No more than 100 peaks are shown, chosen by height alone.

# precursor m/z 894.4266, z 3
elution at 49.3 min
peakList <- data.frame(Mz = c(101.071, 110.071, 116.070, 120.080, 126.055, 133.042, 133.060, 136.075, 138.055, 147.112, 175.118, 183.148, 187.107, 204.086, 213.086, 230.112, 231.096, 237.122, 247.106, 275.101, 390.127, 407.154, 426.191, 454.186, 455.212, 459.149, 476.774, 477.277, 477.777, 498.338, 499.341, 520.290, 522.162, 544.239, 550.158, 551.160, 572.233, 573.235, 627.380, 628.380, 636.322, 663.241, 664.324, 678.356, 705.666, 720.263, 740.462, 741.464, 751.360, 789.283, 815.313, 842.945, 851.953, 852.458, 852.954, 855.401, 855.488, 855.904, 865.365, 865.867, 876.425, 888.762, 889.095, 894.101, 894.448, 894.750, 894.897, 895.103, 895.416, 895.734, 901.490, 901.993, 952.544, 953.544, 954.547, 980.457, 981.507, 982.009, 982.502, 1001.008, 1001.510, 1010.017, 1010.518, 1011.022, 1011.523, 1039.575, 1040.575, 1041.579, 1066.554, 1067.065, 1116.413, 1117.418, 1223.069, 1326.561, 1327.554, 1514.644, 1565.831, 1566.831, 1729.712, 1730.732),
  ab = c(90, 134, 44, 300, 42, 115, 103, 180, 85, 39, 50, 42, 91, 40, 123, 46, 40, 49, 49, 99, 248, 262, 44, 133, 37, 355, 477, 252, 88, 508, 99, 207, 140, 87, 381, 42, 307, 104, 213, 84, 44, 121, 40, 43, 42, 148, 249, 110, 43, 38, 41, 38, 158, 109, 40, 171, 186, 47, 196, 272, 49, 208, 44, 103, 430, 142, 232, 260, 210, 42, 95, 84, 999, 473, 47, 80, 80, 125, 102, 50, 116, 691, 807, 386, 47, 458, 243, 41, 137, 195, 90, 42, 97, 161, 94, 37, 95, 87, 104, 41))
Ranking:
#1 (-17.03)-QYDC(+57.02)LGC(+57.02)VHPISTQSPDLEPILR 0.99
PTMs: cyclisation to pyroglutamate on the N-terminus, carbamidomethylation on C4 and carbamidomethylation on C7
Elemental formula: C116H181N31O38S2
Source protein: Kininogen-1 (KNG1, P01042)
Observed mass: 2680.258 Da
Peak labels: 175.118 y1 +R | 498.338 y4 +PIL | 627.380 y5 +E | 740.462 y6 +L | 855.488 y7 +D | 952.544 y8 +P | 476.774 y8(2+) | 1039.575 y9 +S | 520.290 y9(2+) | 678.356 y12(2+) +STQ | 851.953 y15(2+) +HPI | 901.490 y16(2+) +V | 981.507 y17(2+) +C(+57.02) | 1010.017 y18(2+) +G | 1066.554 y19(2+) +L | 275.101 b2 +(-17.03)-QY | 390.127 b3 +D | 550.158 b4 +C(+57.02) | 663.241 b5 +L | 720.263 b6 +G | 1116.413 b9 +C(+57.02)VH | 1326.561 b11 +PI | 1514.644 b13 +ST | 1729.712 b15 +QS | 865.365 b15(2+) | 842.945 y15-18(2+) | 1001.008 y18-18(2+) | 1001.510 y18-17(2+) | 247.106 a2 | 522.162 a4 | 213.086 int(PD) | 230.112 int(TQ) | 454.186 int(GC(+57.02)VH) | 455.212 int(PDLE) | 101.071 imm. Q | 110.071 imm. H | 133.042 imm. C(cam) | 136.075 imm. Y | 477.277 y8(2+) isotope | 477.777 y8(2+) 2nd isotope | 499.341 y4 isotope | 551.160 b4 isotope | 628.380 y5 isotope | 741.464 y6 isotope | 852.458 y15(2+) isotope | 852.954 y15(2+) 2nd isotope | 865.867 b15(2+) isotope | 901.993 y16(2+) isotope | 953.544 y8 isotope | 954.547 y8 2nd isotope | 982.009 y17(2+) isotope | 982.502 y17(2+) 2nd isotope | 1010.518 y18(2+) isotope | 1011.022 y18(2+) 2nd isotope | 1011.523 y18(2+) 3rd isotope | 1040.575 y9 isotope | 1041.579 y9 2nd isotope | 1067.065 y19(2+) isotope | 1117.418 b9 isotope | 1327.554 b11 isotope

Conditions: The sample material stems from Homo sapiens. The study characterizes chondroitin sulfate linkage and heavy-chain cross-linkage region glycopeptides of the inter-alpha-trypsin inhibitor complex (bikunin) from human plasma, urine and cerebrospinal fluid. Tryptic glycopeptides were enriched by strong anion exchange with stepwise NaCl elution, partially depolymerized with chondroitinase ABC, and analyzed by LC-MS/MS under varying HCD conditions, including sodium adduct analysis and beta elimination. Sample details: material: urine. The experiment used HCD for fragmentation.